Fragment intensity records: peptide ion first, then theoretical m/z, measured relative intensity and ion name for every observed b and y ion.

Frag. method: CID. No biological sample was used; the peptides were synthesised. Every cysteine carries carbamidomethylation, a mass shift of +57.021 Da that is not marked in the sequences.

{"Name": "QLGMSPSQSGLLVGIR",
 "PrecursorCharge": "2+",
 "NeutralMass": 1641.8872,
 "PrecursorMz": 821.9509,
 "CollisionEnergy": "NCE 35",
 "peakList": [[299.171, 2, "b3"], [345.224, 28, "y3"], [430.212, 4, "b4"], [444.293, 15, "y4"], [517.244, 11, "b5"], [557.377, 17, "y5"], [563.833, 26, "y11++"], [607.349, 22, "y12++"], [670.461, 4, "y6"], [672.869, 2, "y13++"], [701.329, 17, "b7"], [727.482, 13, "y7"], [757.922, 9, "y15++"], [814.515, 37, "y8"], [942.573, 11, "y9"], [1029.605, 7, "y10"], [1086.525, 4, "b11"], [1126.658, 100, "y11"], [1199.609, 4, "b12"], [1213.690, 39, "y12"], [1298.677, 13, "b13"], [1344.730, 4, "y13"], [1401.752, 15, "y14"], [1468.783, 4, "b15"]]}

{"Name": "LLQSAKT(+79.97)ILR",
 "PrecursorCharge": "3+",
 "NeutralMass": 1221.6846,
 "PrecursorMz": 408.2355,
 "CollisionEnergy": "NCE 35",
 "peakList": [[175.119, 3, "y1"], [201.147, 1, "y3++"], [227.175, 41, "b2"], [288.203, 11, "y2"], [321.203, 3, "b6++"], [355.234, 10, "b3"], [391.220, 7, "y6++"], [401.287, 4, "y3"], [434.736, 29, "y7++"], [442.266, 6, "b4"], [468.252, 1, "b8++"], [498.766, 100, "y8++"], [513.303, 2, "b5"], [555.308, 30, "y9++"], [582.301, 2, "y4"], [641.398, 2, "b6"]]}

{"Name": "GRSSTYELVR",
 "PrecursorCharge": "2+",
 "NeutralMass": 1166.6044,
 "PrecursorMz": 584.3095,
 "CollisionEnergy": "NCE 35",
 "peakList": [[175.119, 41, "y1"], [214.130, 10, "b2"], [274.187, 9, "y2"], [301.162, 3, "b3"], [326.656, 3, "b6++"], [387.271, 63, "y3"], [388.194, 12, "b4"], [390.716, 3, "y6++"], [391.177, 10, "b7++"], [434.232, 4, "y7++"], [447.719, 19, "b8++"], [477.748, 3, "y8++"], [489.242, 7, "b5"], [497.254, 4, "b9++"], [516.314, 25, "y4"], [555.799, 19, "y9++"], [652.305, 12, "b6"], [679.377, 31, "y5"], [780.425, 24, "y6"], [781.348, 100, "b7"], [867.457, 26, "y7"], [894.432, 49, "b8"], [954.489, 65, "y8"], [993.500, 81, "b9"]]}

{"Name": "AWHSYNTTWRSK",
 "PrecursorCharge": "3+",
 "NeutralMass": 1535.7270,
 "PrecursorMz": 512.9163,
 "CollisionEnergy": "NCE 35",
 "peakList": [[258.124, 13, "b2"], [288.666, 2, "y4++"], [339.190, 2, "y5++"], [380.164, 1, "b6++"], [390.246, 3, "y3"], [395.183, 8, "b3"], [430.688, 1, "b7++"], [446.735, 2, "y7++"], [481.212, 3, "b8++"], [482.215, 2, "b4"], [528.267, 2, "y8++"], [571.783, 17, "y9++"], [576.325, 17, "y4"], [640.313, 100, "y10++"], [652.302, 1, "b10++"], [677.373, 7, "y5"], [695.818, 3, "b11++"], [733.352, 2, "y11++"], [759.321, 2, "b6"], [778.421, 2, "y6"], [860.369, 1, "b7"]]}

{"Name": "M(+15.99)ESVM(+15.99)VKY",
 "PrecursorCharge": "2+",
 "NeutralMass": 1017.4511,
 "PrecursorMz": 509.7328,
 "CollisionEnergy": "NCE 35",
 "peakList": [[182.081, 17, "y1"], [277.085, 37, "b2"], [310.176, 54, "y2"], [364.117, 15, "b3"], [409.245, 30, "y3"], [419.196, 24, "b7++"], [463.186, 7, "b4"], [556.280, 33, "y4"], [610.221, 17, "b5"], [655.348, 28, "y5"], [709.290, 52, "b6"], [742.380, 100, "y6"], [837.384, 17, "b7"], [871.423, 9, "y7"]]}

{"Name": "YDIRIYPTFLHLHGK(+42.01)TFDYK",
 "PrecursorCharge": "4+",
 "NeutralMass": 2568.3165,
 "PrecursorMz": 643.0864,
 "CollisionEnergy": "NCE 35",
 "peakList": [[310.176, 23, "y2"], [412.719, 2, "b6++"], [450.727, 1, "y7++"], [461.245, 1, "b7++"], [511.769, 3, "b8++"], [516.605, 1, "y12+++"], [519.256, 1, "y8++"], [548.283, 1, "b4"], [572.271, 1, "y4"], [575.798, 4, "y9++"], [582.638, 7, "y14+++"], [585.303, 1, "b9++"], [633.009, 2, "b15+++"], [661.367, 16, "b5"], [666.691, 1, "b16+++"], [673.319, 1, "y5"], [700.870, 7, "y11++"], [710.375, 2, "b11++"], [754.057, 100, "b18+++"], [764.416, 6, "y18+++"], [774.404, 11, "y12++"], [802.758, 3, "y19+++"], [808.411, 1, "b19+++"], [824.430, 9, "b6"], [835.446, 3, "b13++"], [843.425, 2, "y6"], [873.454, 16, "y14++"], [900.446, 2, "y7"], [949.010, 2, "b15++"]]}

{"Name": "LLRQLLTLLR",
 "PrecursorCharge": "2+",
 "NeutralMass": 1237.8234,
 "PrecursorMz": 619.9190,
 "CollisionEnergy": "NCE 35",
 "peakList": [[175.119, 7, "y1"], [227.175, 9, "b2"], [288.203, 11, "y2"], [312.713, 9, "b5++"], [383.277, 38, "b3"], [401.287, 24, "y3"], [419.779, 11, "b7++"], [428.784, 4, "y7++"], [476.321, 16, "b8++"], [502.335, 27, "y4"], [506.835, 33, "y8++"], [511.335, 16, "b4"], [563.377, 29, "y9++"], [615.419, 24, "y5"], [624.419, 2, "b5"], [728.503, 38, "y6"], [737.503, 38, "b6"], [838.551, 40, "b7"], [856.561, 100, "y7"], [951.635, 58, "b8"], [1012.663, 4, "y8"], [1064.719, 82, "b9"]]}

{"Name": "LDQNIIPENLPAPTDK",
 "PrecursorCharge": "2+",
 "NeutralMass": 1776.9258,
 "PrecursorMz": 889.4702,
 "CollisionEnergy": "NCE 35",
 "peakList": [[357.177, 1, "b3"], [460.240, 7, "y4"], [471.220, 7, "b4"], [584.304, 23, "b5"], [628.330, 15, "y6"], [697.388, 37, "b6"], [741.414, 3, "y7"], [775.415, 4, "y14++"], [855.457, 2, "y8"], [984.500, 1, "y9"], [1037.526, 2, "b9"], [1081.552, 100, "y10"], [1150.610, 11, "b10"], [1194.636, 54, "y11"], [1307.721, 4, "y12"], [1318.700, 6, "b12"], [1421.763, 2, "y13"]]}

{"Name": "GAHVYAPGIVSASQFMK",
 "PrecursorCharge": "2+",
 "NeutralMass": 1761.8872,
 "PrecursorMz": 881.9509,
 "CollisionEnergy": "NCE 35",
 "peakList": [[266.125, 5, "b3"], [365.193, 14, "b4"], [425.222, 2, "y3"], [483.264, 2, "b10++"], [528.257, 16, "b5"], [553.280, 2, "y4"], [582.808, 3, "y11++"], [599.294, 59, "b6"], [605.814, 2, "b13++"], [640.312, 4, "y5"], [696.346, 2, "b7"], [711.349, 3, "y6"], [743.378, 3, "b15++"], [753.368, 2, "b8"], [798.381, 8, "y7"], [808.898, 5, "b16++"], [817.922, 26, "y15++"], [853.440, 5, "y16++"], [866.452, 8, "b9"], [897.450, 9, "y8"], [965.520, 5, "b10"], [1010.534, 1, "y9"], [1052.552, 2, "b11"], [1067.555, 4, "y10"], [1123.589, 3, "b12"], [1164.608, 100, "y11"], [1210.621, 1, "b13"], [1235.645, 34, "y12"], [1338.680, 2, "b14"], [1398.709, 44, "y13"], [1485.749, 1, "b15"], [1497.777, 9, "y14"]]}

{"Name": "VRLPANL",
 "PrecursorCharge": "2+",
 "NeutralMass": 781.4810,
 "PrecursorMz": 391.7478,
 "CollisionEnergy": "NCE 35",
 "peakList": [[132.102, 27, "y1"], [246.145, 24, "y2"], [256.177, 16, "b2"], [269.179, 3, "b5++"], [317.182, 18, "y3"], [326.200, 77, "b6++"], [369.261, 67, "b3"], [414.235, 18, "y4"], [466.314, 2, "b4"], [527.319, 21, "y5"], [537.351, 44, "b5"], [651.394, 100, "b6"]]}

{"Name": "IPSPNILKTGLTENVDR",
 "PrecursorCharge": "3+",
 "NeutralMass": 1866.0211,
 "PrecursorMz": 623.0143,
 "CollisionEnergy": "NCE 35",
 "peakList": [[211.144, 6, "b2"], [290.146, 3, "y2"], [298.176, 7, "b3"], [367.177, 3, "y6++"], [389.214, 1, "y3"], [452.230, 1, "y8++"], [482.795, 3, "b9++"], [502.754, 4, "y9++"], [503.257, 14, "y4"], [509.272, 6, "b5"], [511.306, 1, "b10++"], [566.801, 7, "y10++"], [567.848, 4, "b11++"], [632.300, 11, "y5"], [679.886, 17, "y12++"], [682.893, 1, "b13++"], [733.348, 24, "y6"], [735.440, 10, "b7"], [736.907, 7, "y13++"], [785.433, 100, "y14++"], [828.949, 99, "y15++"], [846.432, 19, "y7"], [863.535, 10, "b8"], [877.476, 76, "y16++"], [903.453, 13, "y8"], [1004.501, 14, "y9"], [1132.596, 3, "y10"]]}